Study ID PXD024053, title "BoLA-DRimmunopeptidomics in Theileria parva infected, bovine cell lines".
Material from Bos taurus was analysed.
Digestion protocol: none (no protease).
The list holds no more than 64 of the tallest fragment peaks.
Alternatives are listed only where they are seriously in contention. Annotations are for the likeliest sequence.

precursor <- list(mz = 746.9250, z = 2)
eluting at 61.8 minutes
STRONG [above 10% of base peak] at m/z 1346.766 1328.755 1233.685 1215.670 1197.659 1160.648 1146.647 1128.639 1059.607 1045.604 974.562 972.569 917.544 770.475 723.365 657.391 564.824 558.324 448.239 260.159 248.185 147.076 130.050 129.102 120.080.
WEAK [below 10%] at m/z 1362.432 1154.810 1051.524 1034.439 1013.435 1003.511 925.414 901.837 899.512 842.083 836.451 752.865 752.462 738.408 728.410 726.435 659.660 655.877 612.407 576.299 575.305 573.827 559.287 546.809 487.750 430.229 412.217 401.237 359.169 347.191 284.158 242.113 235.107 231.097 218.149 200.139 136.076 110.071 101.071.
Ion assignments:
147.076	y1
260.159	y2
347.191	y3
448.239	y4
576.299	y6
723.365	y7
836.451	y8
558.324	b6
657.391	b7
770.475	b8
917.544	b9
974.562	b10
1045.604	b11
1146.647	b12
573.827	b12++
1233.685	b13
1346.766	b14
130.050	y1-NH3
430.229	y4-H2O
242.113	b3-H2O
752.462	b8-H2O
1128.639	b12-H2O
564.824	b12-H2O++
1215.670	b13-H2O
1328.755	b14-H2O
738.408	precursor-NH3++
101.071	imm(Q)
120.080	imm(F)
Putative peptide: GTTGKLVIFGATSLQ
Certainty: 99%
Mods: none | Molecular formula: C67H113N17O21 | Monoisotopic mass: 1491.8297 Da | Precursor error: +3.9 ppm | Intensity explained: 69% | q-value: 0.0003 | Protein: Solute carrier family 38 member 1 (SLC38A1, F1MTX9) | Location: 143-157 | Measured neutral mass: 1491.835 Da